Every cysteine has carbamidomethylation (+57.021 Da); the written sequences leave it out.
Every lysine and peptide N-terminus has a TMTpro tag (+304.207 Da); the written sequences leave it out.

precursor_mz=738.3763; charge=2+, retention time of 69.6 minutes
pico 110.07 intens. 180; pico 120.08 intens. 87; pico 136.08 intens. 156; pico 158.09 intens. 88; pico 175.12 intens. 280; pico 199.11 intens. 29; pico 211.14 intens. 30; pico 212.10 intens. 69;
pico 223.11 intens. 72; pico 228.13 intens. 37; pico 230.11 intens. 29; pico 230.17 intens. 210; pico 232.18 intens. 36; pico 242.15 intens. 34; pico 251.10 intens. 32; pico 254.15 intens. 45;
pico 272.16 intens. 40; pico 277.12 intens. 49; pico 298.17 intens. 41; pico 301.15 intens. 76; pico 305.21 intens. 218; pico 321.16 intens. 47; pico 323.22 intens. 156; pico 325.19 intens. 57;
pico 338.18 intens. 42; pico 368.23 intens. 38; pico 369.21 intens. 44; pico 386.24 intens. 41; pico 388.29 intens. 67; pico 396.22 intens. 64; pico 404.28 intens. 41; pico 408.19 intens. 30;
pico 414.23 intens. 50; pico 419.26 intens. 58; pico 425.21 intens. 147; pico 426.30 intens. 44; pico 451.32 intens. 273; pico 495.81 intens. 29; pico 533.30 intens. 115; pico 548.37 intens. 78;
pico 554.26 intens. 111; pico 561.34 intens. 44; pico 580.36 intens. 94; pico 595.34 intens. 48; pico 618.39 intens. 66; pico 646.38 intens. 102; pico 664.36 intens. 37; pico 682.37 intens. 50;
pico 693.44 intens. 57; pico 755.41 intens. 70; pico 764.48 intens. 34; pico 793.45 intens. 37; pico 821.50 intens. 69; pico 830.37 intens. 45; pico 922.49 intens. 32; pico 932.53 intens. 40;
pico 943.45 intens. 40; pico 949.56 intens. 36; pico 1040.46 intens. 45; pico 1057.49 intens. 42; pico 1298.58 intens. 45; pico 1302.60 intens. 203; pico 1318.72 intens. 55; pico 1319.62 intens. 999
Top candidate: NNIFEESYR (confident, 99%)
Formula: C59[13C]7H99N15[15N]2O21
Bond coverage: 8 of 8
Measured neutral mass: 1474.738 Da
Marked peaks: immonium F 120.08, immonium Y 136.08, y1-NH3 158.09, y1 175.12, cleaved tag 305.21, y2-NH3 321.16, y2 338.18, y3-NH3 408.19, b1 419.26, y3 425.21, b2 533.30, y4 554.26, a3 618.39, b3 646.38, b4 793.45, y6 830.37, b5 922.49, y7 943.45, y8-NH3 1040.46, y8 1057.49

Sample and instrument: The sample was taken from Mus musculus. Sample conditions: material: chondrocytes; extract: total protein (unenriched); fraction: 11. Enzyme used for proteolysis: trypsin. Instrument for these spectra: Orbitrap Fusion Lumos.